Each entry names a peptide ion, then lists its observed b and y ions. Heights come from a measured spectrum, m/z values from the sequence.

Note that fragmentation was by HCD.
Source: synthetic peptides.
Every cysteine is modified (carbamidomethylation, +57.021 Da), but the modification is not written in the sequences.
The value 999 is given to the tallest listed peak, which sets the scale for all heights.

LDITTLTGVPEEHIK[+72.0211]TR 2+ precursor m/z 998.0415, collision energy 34
175.12	88	y1
229.12	90	b2
276.17	42	y2
342.20	81	b3
443.25	41	b4
476.28	61	y3
541.29	46	y8^2
544.30	45	b5
589.37	45	y4
726.43	125	y5
855.47	74	y6
984.51	29	y7
1081.56	999	y8
1180.63	103	y9
1237.65	331	y10
1338.70	408	y11
1451.79	121	y12
1552.83	58	y13
1653.88	36	y14

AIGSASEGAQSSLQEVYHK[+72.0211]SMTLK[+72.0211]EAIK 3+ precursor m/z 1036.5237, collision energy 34
147.11	381	y1
185.13	999	b2
242.15	430	b3
260.20	370	y2
329.18	406	b4
331.23	521	y3
400.22	108	b5
460.28	462	y4
487.25	104	b6
616.29	47	b7
646.86	42	y10^2
660.39	494	y5
673.32	92	b8
715.39	180	y11^2
744.35	107	b9
773.48	220	y6
796.92	115	y12^2
846.46	140	y13^2
874.52	322	y7
910.98	82	y14^2
975.01	88	y15^2
1005.56	306	y8
1008.49	55	b19^2
1031.55	169	y16^2
1075.06	275	y17^2
1092.60	902	y9
1118.58	500	y18^2
1182.61	215	y19^2
1218.13	141	y20^2
1246.64	726	y21^2
1292.71	597	y10
1311.16	132	y22^2
1354.68	318	y23^2
1390.19	91	y24^2
1429.77	736	y11
1462.22	137	y26^2
1592.84	519	y12
1691.90	180	y13
1820.95	131	y14

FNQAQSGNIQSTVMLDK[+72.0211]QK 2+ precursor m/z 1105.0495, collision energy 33
147.11	110	y1
262.12	483	b2
275.17	183	y2
390.18	804	b3
461.21	404	b4
475.29	813	y3
590.31	804	y4
703.40	588	y5
834.44	999	y6
933.51	380	y7
1034.56	318	y8
1121.59	779	y9
1249.65	458	y10
1362.73	257	y11
1476.77	166	y12
1533.79	299	y13
1620.83	358	y14

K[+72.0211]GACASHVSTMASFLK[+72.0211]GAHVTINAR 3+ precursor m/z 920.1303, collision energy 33
175.12	310	y1
258.14	159	b2
329.18	292	b3
405.73	99	y7^2
469.76	125	y9^2
473.28	107	y4
569.82	163	y10^2
574.33	340	y5
626.36	100	y11^2
673.40	313	y6
810.46	343	y7
881.50	130	y8
938.52	999	y9
1056.55	114	y19^2
1135.59	95	y21^2
1138.63	448	y10
1251.72	202	y11
1398.79	86	y12

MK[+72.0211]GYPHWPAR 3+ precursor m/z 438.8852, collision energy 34
175.12	645	y1
246.16	52	y2
332.16	133	b2
333.68	393	y5^2
343.21	998	y3
382.20	341	y6^2
389.19	161	b3
393.68	20	b6^2
492.25	64	y8^2
529.29	999	y4
552.25	125	b4
592.30	37	y9^2
649.30	58	b5
666.35	329	y5
763.40	542	y6
786.36	49	b6
926.46	44	y7
983.48	103	y8